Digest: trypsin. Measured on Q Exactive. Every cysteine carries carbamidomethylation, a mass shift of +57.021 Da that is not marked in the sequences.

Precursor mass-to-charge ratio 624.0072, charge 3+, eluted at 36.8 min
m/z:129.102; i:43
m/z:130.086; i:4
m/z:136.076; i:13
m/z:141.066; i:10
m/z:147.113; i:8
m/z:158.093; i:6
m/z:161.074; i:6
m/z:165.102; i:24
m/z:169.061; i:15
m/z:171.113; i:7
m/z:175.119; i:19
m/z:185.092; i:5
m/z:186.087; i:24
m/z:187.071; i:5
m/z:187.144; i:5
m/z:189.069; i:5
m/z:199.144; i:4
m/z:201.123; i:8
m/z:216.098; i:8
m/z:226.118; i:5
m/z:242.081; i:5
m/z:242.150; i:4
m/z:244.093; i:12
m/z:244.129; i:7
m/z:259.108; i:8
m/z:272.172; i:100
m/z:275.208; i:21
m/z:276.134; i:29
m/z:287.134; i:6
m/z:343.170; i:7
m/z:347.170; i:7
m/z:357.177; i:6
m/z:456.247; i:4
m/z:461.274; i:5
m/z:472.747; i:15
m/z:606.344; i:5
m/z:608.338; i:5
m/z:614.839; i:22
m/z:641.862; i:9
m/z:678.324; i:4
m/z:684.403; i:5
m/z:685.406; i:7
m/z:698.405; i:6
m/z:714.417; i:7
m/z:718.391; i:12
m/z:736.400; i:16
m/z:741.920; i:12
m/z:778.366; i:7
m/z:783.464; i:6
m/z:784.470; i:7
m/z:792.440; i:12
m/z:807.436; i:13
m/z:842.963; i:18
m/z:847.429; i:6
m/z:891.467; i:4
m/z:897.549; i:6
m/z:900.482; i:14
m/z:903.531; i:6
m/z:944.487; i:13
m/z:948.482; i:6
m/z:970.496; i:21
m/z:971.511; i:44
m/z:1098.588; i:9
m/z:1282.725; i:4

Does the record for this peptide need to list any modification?
No modification to report.

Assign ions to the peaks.
y1 +K 147.113, y2 +K 275.208, y4 +AD 461.274, y5 +F 608.338, y7 +GA 736.400, y8 +A 807.436, y9 +Y 970.496, y10 +K 1098.588, y11 2+ +L 606.344, y12 +A 1282.725, y12 2+ 641.862, y13 2+ +L 698.405, y14 2+ +S 741.920, y15 2+ +T 792.440, y16 2+ +T 842.963, b2 +AN 186.087, b3 +T 287.134, y1-H2O 129.102, y1-NH3 130.086, y7-H2O 718.391, y17-NH3 2+ 891.467, b2-NH3 169.061, a2 158.093, int(GAF) 276.134, int(AGAF) 347.170, Y immonium 136.076

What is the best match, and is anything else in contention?
1) ANTTSLALKYAGAFADKK [firm, 99%]

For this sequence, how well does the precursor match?
m/z calculated: 624.0071. Resulting error: +0.1 ppm.

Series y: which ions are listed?
y1, y2, y4, y5, y7, y8, y9, y10, y11, y12, y13, y14, y15 and y16.

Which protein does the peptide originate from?
TonB-dependent transporter Oar (oar, P38370), residues 418 to 435 (shared; other genes: 1).